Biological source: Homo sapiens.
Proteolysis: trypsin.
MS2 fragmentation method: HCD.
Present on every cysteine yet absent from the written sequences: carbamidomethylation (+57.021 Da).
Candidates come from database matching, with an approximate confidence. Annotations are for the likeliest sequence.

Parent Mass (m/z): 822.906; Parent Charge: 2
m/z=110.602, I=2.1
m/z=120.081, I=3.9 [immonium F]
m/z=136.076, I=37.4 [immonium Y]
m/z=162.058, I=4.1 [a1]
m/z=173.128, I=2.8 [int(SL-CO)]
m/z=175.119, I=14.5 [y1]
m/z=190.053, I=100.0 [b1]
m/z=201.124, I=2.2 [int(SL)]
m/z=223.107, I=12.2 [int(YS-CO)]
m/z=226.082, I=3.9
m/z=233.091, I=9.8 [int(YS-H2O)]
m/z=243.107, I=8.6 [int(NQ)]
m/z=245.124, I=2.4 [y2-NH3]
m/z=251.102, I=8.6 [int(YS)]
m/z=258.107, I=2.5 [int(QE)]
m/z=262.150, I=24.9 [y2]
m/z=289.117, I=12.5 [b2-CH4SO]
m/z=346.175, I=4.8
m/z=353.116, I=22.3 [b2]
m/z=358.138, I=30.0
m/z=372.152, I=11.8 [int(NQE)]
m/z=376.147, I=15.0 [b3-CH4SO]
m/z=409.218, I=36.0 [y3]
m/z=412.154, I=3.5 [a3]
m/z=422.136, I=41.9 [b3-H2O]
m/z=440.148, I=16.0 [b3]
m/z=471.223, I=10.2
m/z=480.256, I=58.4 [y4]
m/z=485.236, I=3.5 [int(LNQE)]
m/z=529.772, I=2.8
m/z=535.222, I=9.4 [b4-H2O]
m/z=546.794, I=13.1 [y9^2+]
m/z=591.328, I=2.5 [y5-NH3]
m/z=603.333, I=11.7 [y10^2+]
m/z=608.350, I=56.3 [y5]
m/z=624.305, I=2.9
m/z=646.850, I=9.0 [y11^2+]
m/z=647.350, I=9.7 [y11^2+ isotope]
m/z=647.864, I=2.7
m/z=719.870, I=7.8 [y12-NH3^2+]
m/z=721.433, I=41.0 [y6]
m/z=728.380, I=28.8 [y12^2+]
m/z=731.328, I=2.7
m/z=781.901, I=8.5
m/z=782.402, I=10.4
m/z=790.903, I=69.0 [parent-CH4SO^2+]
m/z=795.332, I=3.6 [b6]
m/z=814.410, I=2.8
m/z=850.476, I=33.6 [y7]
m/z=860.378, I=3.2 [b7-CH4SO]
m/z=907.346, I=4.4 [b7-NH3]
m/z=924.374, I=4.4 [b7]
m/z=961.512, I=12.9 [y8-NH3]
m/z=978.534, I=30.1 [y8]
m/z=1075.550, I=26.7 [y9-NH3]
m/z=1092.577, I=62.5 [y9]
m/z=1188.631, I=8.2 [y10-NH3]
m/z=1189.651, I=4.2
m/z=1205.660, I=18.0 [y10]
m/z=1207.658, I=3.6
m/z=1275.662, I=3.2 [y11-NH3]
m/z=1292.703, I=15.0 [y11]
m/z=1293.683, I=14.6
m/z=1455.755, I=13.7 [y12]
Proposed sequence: (+42.01)-M(+15.99)YSLNQEIKAFSR
Certainty: 0.99
Intensity explained: 90%
Cleavages seen: 12 of 12
Source protein: Dual specificity protein phosphatase 19 (DUSP19, Q8WTR2)
Taxon: Homo sapiens
Residues whose order the peaks leave open: none